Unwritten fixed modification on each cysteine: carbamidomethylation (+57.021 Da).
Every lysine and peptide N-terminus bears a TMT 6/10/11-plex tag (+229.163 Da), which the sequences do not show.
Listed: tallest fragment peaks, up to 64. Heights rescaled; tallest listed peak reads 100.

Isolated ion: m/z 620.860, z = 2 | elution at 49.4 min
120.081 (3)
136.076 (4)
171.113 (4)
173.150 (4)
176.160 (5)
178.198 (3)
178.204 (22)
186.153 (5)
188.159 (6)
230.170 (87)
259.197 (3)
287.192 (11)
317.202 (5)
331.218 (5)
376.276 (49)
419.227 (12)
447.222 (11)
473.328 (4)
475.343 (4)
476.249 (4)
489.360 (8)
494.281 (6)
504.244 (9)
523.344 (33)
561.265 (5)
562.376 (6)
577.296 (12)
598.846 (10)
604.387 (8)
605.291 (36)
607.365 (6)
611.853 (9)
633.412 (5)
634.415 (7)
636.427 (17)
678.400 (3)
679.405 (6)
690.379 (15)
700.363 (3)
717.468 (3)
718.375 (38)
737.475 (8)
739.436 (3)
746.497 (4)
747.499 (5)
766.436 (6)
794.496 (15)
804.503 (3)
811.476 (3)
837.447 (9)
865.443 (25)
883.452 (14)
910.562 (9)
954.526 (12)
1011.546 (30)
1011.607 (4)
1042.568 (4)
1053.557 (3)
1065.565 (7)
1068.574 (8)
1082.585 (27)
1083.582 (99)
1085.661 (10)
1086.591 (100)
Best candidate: GCGTLFK - confident
Modifications: only the fixed ones; Formula: C50[13C]8H95N11[15N]2O14S; Calculated monoisotopic mass: 1239.7051 Da; Intensity explained: 47%; Cleavages seen: 6 of 6; Order not shown by the fragments: none
Identified fragments: 120.08 -> imm F, 230.17 -> whole tag, 259.20 -> a1, 287.19 -> b1, 376.28 -> y1, 419.23 -> a2, 447.22 -> b2, 476.25 -> a3, 504.24 -> b3, 523.34 -> y2, 577.30 -> a4, 605.29 -> b4, 611.85 -> p-18(2+), 636.43 -> y3, 690.38 -> a5, 700.36 -> b5-18, 718.38 -> b5, 737.48 -> y4, 794.50 -> y5, 837.45 -> a6, 865.44 -> b6, 954.53 -> y6

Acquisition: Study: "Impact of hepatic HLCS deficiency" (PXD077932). The sample under study is from Mus musculus. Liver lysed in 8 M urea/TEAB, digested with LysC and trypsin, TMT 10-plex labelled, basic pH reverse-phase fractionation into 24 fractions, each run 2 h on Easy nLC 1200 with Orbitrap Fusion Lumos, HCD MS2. The proteins were cleaved with trypsin. Spectra were acquired by HCD fragmentation; the instrument was Orbitrap Fusion Lumos.